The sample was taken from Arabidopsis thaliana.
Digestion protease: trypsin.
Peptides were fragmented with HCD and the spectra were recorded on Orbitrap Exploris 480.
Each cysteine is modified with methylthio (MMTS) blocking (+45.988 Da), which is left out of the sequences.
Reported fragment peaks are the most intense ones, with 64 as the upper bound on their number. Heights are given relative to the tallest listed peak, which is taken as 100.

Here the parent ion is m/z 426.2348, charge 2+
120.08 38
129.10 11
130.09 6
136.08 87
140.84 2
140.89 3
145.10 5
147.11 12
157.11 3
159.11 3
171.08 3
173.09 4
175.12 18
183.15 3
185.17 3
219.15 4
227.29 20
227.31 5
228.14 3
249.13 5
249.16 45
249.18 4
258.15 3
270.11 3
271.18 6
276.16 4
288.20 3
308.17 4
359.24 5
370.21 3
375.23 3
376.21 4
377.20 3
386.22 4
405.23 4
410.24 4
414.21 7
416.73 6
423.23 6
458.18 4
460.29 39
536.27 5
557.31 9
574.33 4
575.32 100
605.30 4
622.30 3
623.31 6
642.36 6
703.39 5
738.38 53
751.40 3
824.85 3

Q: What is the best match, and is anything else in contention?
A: LYDTAIR
Est. probability: 99%
Runners-up: -

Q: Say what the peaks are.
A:
175.12 y1 +R
288.20 y2 +I
359.24 y3 +A
460.29 y4 +T
575.32 y5 +D
738.38 y6 +Y
157.11 y1-H2O
271.18 y2-NH3
557.31 y5-H2O
249.16 a2
145.10 internal TA-CO
173.09 internal TA
136.08 immonium Y

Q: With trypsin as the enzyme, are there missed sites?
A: No site was missed.